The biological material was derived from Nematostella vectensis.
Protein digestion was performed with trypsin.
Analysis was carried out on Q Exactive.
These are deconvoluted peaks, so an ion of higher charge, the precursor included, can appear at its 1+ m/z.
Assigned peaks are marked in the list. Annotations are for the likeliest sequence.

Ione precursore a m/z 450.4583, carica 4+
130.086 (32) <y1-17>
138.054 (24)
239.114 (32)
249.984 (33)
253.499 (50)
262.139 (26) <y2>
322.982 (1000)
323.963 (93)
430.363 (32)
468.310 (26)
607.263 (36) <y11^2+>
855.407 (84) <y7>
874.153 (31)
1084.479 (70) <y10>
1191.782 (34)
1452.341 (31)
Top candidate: TTHFVEGGDHGNREDK (fairly high, 90%)
PTMs: none | Elemental formula: C74H111N25O28 | Precursor mass error: +0.6 ppm | Explained intensity: 15% | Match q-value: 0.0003 | Precursor neutral mass: 1797.804 Da | Residues the ladder does not order: T1-V5, G7-D9, H10-E14, D15-K16